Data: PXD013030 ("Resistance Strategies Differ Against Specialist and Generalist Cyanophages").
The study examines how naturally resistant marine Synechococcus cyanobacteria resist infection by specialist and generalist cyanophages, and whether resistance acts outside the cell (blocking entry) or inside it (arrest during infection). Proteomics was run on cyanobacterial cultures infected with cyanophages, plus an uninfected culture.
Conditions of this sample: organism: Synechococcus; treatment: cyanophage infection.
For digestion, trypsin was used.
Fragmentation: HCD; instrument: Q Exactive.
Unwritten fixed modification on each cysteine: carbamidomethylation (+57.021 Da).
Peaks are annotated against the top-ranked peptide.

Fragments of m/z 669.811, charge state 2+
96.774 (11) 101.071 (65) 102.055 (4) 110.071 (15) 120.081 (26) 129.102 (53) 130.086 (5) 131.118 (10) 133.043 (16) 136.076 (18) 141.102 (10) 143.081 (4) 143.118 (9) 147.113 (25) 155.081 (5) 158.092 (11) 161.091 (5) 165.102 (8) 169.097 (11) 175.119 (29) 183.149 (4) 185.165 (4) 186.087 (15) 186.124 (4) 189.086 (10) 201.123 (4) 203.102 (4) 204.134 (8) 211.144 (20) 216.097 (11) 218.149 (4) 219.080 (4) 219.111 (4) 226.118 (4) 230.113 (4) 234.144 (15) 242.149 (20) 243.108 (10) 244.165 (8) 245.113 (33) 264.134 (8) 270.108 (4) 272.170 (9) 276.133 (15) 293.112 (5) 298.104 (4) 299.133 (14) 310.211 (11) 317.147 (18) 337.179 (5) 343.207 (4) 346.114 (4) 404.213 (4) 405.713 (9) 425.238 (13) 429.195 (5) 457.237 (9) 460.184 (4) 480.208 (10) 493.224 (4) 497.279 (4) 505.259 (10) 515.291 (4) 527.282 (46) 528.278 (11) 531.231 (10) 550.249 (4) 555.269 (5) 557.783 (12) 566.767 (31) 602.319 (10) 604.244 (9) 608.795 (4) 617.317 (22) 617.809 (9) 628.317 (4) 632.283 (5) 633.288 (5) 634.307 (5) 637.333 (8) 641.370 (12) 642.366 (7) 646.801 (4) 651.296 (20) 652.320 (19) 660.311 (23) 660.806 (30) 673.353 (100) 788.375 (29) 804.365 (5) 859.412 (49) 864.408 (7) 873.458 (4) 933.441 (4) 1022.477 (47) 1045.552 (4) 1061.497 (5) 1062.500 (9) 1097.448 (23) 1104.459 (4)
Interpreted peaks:
* 673.353 = y(7)+
* 101.071 = Imm-Q
* 129.102 = y(1)-H2O+
* 859.412 = y(9)+
* 1022.477 = y(10)+
* 566.767 = y(11)-H2O++
* 660.806 = prec-H2O++
* 788.375 = y(8)+
* 147.113 = y(1)+
* 136.076 = Imm-Y
* 317.147 = b(3)+
* 299.133 = b(3)-H2O+
* 189.086 = b(2)+
* 505.259 = y(5)+
* 480.208 = b(4)+
* 130.086 = y(1)-NH3+
* 161.091 = a(2)+
* 337.179 = y(7)++
* 230.113 = int ATG
* 102.055 = Imm-E
* 1104.459 = b(11)-NH3+
* 404.213 = y(4)+
* 201.123 = y(2)-NH3+
* 218.149 = y(2)+
Candidate sequences:
- TSQYADPATGEAK (confident)
Chemical formula: C56H87N15O23; Calculated mass: 1337.6099 Da; Cleavages seen: 9 of 12; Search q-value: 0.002; Stretches of unproven order: T1-S2, P7-A8, G10-E11